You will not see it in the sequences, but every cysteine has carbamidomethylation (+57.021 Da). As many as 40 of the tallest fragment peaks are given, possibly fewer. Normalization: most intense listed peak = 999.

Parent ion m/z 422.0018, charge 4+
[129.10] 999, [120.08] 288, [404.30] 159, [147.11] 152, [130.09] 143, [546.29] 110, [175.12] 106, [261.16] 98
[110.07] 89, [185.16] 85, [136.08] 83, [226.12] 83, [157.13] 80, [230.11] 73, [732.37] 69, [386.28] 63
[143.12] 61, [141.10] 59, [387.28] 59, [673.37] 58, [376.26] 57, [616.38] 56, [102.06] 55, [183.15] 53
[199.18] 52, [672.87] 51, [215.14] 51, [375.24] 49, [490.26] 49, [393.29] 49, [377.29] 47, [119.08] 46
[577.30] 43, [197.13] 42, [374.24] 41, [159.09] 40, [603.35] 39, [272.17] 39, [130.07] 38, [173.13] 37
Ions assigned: 102.06 (immonium E), 129.10 (y1-H2O), 130.09 (y1-NH3), 147.11 (y1), 185.16 (a2), 261.16 (y2), 374.24 (y3), 616.38 (y5), 672.87 (y11++), 673.37 (y11++ iso1)
Shortlist:
  IVKTQEELKELLNK: 90%
PTMs: none
Elemental formula: C75H133N19O24
Calculated monoisotopic mass: 1683.9771 Da
Explained intensity: 45%
Backbone bonds with an ion: 5 of 13
Source protein: Lysine-specific histone demethylase 1A (KDM1A, O60341)
Taxon: Homo sapiens
Neutral mass: 1683.978 Da

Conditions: Sample organism: Homo sapiens. Sample conditions: material: peripheral blood mononuclear cells; treatment: untreated control; extract: nuclear proteins; method: Q Exactive LC-MS/MS. Digest: trypsin. The data were collected using HCD fragmentation.